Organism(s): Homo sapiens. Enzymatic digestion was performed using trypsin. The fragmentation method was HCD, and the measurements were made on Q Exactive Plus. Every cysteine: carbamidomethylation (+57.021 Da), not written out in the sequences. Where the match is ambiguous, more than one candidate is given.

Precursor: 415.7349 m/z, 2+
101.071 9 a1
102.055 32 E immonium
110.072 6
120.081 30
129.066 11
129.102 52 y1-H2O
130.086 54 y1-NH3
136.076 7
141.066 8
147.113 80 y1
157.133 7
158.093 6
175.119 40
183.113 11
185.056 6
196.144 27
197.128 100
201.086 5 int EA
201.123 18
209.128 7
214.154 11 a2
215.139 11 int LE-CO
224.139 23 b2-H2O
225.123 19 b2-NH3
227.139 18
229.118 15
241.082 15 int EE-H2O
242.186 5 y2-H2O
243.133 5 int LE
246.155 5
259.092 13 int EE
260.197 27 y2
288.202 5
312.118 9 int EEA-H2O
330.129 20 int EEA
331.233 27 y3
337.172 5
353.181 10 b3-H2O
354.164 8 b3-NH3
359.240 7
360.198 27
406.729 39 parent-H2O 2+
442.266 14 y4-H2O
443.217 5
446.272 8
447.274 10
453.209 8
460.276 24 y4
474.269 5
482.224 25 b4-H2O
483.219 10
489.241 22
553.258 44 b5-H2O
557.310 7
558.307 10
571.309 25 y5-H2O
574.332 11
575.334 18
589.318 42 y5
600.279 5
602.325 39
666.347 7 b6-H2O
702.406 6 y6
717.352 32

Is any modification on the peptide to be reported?
No, none to report.

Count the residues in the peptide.
7 amino acid residues.

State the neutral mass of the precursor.
Computed: 829.455 Da. Method: (m/z − 1.00728) × 2.

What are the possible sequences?
QLEEALK, confident, 99%

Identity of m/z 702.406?
Ion: y6. m/z: 702.406. Corresponds to the last 6 residues (LEEALK), charge 1+.

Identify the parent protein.
Guanosine-3',5'-bis(diphosphate) 3'-pyrophosphohydrolase MESH1 (HDDC3, Q8N4P3), residues 163 to 169; it is shared, with other genes numbering 1.

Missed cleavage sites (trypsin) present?
The peptide contains none.